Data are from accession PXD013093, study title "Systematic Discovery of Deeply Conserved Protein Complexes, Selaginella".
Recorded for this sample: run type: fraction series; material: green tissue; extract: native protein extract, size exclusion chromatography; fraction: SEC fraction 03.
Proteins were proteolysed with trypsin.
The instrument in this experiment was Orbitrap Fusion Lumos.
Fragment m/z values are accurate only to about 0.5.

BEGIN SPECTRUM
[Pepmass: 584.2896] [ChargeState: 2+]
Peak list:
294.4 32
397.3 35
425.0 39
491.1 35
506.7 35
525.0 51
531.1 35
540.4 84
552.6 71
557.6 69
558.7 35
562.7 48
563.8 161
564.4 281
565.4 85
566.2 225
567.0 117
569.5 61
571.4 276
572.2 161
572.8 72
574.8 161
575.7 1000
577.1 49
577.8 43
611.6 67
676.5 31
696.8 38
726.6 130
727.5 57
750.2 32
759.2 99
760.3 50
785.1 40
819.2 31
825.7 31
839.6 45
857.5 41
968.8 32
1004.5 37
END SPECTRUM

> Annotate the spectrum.
575.7: parent-H2O++; 726.6: y6+; 540.4: y4+; 557.6: b5+; 727.5: y6+ M+1; 839.6: y7+; 857.5: b8-NH3+; 1004.5: b9-NH3+; 968.8: y8+; 294.4: y2+

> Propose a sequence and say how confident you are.
1. QAEIDAM(ox)VFK | 99%

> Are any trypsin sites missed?
No missed sites.

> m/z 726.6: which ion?
m/z 726.6, ion y6+, the last 6 residues (DAMVFK), charge 1+.

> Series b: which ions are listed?
b5.

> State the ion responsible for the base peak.
The peak at m/z 575.7 is parent-H2O++: the whole peptide after loss of water.